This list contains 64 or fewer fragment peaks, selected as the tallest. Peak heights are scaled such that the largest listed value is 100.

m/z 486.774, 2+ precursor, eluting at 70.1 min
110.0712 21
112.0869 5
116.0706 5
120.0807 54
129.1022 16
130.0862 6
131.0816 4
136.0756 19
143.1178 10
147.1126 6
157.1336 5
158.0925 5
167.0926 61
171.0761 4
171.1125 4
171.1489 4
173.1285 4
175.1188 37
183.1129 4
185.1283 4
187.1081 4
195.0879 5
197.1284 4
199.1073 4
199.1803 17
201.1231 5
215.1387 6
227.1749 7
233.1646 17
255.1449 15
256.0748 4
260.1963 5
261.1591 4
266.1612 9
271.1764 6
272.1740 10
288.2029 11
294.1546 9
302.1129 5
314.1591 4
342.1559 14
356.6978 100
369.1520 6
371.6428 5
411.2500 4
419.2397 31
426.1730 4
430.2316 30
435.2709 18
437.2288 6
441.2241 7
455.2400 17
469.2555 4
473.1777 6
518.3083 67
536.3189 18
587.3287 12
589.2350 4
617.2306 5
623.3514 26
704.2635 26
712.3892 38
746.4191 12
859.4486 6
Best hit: LFH[+57.0215]VFPR
Chance of being right: 0.90
Runners-up: -
Monoisotopic mass: 971.5341 Da
Source protein: Retinal-specific phospholipid-transporting ATPase ABCA4 (ABCA4, F1MWM0)
Residues: 253-259
Explained peaks:
mz,ion
356.6978,y5^2
518.3083,y4
120.0807,imm F
712.3892,y5
175.1188,y1
419.2397,y3
430.2316,y6^2
110.0712,imm H
233.1646,a2
455.2400,b3
255.1449,y2-NH3
342.1559,int. FH[+57.0215]
272.1740,y2
266.1612,int. H[+57.0215]V-CO
294.1546,int. H[+57.0215]V
441.2241,int. FH[+57.0215]V
437.2288,b3-H2O
859.4486,y6
158.0925,y1-NH3
112.0869,imm R-NH3
314.1591,int. FH[+57.0215]-CO
261.1591,b2

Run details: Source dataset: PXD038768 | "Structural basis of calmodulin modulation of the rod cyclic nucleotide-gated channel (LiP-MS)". Organism: Bos taurus. Recorded for this sample: material: rod outer segment membranes. The proteins underwent trypsin digestion. For these measurements the instrument was Orbitrap Exploris 480 and fragmentation was done by HCD.